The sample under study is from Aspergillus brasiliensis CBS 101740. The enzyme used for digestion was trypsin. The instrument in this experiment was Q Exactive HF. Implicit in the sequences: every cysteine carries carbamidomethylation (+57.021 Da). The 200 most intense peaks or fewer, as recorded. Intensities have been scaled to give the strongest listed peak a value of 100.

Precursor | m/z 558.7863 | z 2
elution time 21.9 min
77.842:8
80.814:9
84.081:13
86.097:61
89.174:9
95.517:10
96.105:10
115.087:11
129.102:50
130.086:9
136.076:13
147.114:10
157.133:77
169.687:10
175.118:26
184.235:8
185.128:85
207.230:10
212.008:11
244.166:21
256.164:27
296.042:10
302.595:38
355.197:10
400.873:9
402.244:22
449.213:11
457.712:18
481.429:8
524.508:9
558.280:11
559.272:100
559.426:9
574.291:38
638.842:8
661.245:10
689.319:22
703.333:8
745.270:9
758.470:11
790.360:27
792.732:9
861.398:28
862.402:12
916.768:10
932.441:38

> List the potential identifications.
{"ALAATDGDLNR": "99%"}

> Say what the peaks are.
y1 +R 175.118
y3 +LN 402.244
y5 +GD 574.291
y6 +D 689.319
y7 +T 790.360
y8 +A 861.398
y9 +A 932.441
b2 +AL 185.128
b3 +A 256.164
a2 157.133
immonium L/I 86.097
y8+i 862.402

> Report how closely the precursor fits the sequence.
Against the calculated m/z of 558.7858, the error is +0.8 ppm.